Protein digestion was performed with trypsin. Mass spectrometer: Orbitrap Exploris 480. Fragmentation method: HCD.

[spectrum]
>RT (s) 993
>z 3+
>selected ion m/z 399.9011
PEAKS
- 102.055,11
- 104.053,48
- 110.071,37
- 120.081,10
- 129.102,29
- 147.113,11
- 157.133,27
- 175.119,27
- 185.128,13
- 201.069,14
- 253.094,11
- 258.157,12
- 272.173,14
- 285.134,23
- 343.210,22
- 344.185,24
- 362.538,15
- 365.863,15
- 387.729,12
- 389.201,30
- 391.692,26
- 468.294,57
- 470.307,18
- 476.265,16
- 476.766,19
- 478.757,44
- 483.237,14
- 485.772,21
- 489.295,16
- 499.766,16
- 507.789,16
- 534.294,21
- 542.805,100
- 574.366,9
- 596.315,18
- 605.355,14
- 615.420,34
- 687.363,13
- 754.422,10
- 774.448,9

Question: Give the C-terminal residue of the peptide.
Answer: Lysine, symbol K.

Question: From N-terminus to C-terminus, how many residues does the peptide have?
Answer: The peptide is 9 residues long.

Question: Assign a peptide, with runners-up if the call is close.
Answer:
  LNRPDLWRK (prob. 98%)

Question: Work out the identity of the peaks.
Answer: 542.805 is y8++ | 129.102 is y1-H2O | 534.294 is y8-NH3++ | 596.315 is b5 | 489.295 is y3 | 147.113 is y1